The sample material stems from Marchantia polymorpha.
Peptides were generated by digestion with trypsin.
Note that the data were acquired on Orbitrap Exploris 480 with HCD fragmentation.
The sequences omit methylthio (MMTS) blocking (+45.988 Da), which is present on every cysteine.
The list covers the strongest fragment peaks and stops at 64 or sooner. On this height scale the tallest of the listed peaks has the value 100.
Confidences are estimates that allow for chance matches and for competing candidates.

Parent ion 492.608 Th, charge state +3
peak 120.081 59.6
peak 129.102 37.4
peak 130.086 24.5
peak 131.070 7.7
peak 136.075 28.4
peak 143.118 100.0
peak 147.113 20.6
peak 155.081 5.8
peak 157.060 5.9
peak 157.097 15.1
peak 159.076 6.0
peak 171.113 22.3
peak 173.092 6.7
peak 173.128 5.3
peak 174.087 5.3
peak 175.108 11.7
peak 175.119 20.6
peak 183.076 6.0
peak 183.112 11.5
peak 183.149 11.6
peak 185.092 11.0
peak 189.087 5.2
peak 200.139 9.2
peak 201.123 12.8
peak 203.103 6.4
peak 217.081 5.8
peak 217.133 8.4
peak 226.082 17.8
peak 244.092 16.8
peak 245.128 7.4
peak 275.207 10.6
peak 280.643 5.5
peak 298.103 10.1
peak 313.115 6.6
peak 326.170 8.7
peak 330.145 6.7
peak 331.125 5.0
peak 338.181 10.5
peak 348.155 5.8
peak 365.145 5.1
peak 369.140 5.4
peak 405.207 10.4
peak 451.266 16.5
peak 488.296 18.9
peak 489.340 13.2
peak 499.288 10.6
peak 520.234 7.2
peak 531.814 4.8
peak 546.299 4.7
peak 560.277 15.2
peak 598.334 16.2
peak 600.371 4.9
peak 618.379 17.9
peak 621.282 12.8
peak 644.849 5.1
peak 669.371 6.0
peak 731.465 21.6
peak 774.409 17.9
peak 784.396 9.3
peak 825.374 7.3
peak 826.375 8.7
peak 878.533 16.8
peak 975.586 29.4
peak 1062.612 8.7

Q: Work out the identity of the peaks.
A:
147.113,y1
275.207,y2
489.340,y4
618.379,y5
731.465,y6
878.533,y7
975.586,y8
488.296,y8++
1062.612,y9
531.814,y9++
171.113,b2
129.102,y1-H2O
130.086,y1-NH3
600.371,y5-H2O
143.118,a2
157.097,internal SP-CO
185.092,internal SP
217.133,internal PF-CO
226.082,internal EN-H2O
244.092,internal EN
245.128,internal PF
313.115,internal ENS-H2O
331.125,internal ENS
120.081,imm F

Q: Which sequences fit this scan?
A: AVENSPFLETLKK
Confidence in the match: 99%
Close rivals: none
Probably co-isolated: EADAFLYR (2+, m/z 492.74): y1 175.119, y2 338.181, y3 451.266, y4 598.334, y5 669.371, y6 784.396